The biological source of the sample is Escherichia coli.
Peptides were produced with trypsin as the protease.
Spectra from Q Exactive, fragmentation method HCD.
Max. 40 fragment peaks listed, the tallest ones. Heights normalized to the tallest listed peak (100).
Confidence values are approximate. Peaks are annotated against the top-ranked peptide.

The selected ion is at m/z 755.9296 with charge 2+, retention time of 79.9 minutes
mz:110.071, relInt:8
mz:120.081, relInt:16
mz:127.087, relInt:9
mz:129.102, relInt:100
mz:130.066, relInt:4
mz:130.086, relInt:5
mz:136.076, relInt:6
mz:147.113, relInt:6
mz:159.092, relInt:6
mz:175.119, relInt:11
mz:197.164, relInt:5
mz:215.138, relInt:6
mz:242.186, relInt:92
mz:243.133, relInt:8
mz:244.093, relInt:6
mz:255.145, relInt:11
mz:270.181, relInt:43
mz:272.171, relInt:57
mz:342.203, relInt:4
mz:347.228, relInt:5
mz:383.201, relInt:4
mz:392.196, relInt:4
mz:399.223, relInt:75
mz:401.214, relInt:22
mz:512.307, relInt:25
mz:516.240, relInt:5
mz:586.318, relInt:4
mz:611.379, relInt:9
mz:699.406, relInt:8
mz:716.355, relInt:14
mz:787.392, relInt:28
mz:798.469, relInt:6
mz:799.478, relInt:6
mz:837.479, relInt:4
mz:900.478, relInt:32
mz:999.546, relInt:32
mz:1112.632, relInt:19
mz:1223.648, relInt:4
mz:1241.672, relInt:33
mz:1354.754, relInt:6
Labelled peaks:
y(1)+ +R 175.119
y(2)+ +P 272.171
y(3)+ +E 401.214
y(4)+ +D 516.240
y(6)+ +SL 716.355
y(7)+ +A 787.392
y(8)+ +L 900.478
y(9)+ +V 999.546
y(10)+ +I 1112.632
y(11)+ +E 1241.672
y(12)+ +L 1354.754
b(2)+ +(cam)-VL 270.181
b(3)+ +E 399.223
b(4)+ +I 512.307
b(5)+ +V 611.379
y(2)-NH3+ 255.145
y(3)-H2O+ 383.201
a(1)+ 129.102
a(2)+ 242.186
int LE-CO 215.138
int LE 243.133
int EIV 342.203
Possible sequences:
1. (cam)-VLEIVLASLDEPR [0.85]
Mods: carbamidomethylation on the N-terminus
Molecular formula: C67H115N17O22
Error: +2.9 ppm
Explained intensity: 85%
Cleavages seen: 11 of 12
Protein match: Catabolite repressor/activator (cra, P0ACP3)
Residues: 300-312
Observed mass: 1509.845 Da
Order taken from the database: S8-L9